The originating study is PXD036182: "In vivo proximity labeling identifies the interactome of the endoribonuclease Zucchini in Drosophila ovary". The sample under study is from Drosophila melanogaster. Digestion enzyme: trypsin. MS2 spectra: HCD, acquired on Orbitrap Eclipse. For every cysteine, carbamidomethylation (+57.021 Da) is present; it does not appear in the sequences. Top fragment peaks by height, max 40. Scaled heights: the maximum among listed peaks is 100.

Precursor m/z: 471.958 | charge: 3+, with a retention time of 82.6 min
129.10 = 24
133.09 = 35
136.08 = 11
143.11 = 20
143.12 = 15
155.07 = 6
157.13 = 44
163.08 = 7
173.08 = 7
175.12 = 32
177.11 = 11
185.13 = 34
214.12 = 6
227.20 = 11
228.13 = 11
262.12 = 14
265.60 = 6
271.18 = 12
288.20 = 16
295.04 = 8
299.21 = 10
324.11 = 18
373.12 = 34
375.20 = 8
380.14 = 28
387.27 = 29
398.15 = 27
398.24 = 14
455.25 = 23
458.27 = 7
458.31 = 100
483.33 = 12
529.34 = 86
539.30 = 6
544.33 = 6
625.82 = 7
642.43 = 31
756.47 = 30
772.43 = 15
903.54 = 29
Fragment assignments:
m/z 175.12: y1 +R
m/z 288.20: y2 +L
m/z 387.27: y3 +V
m/z 458.31: y4 +A
m/z 529.34: y5 +A
m/z 642.43: y6 +L
m/z 756.47: y7 +N
m/z 903.54: y8 +F
m/z 185.13: b2 +AL
m/z 398.24: b5 +VGG
m/z 772.43: b8 +IFN
m/z 271.18: y2-NH3
m/z 157.13: a2
m/z 214.12: internal-VGG
m/z 228.13: internal-NL
m/z 262.12: internal-FN
m/z 375.20: internal-IFN
Sequence: ALVGGIFNLAAVLR [very high]
Molecular formula: C66H112N18O16 | Calculated mass: 1412.8504 Da | Bond coverage: 10 of 13 | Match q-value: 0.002 | Termini: one end was not made by the enzyme | Order not fixed by the main ion series: A1-L2, V3-G5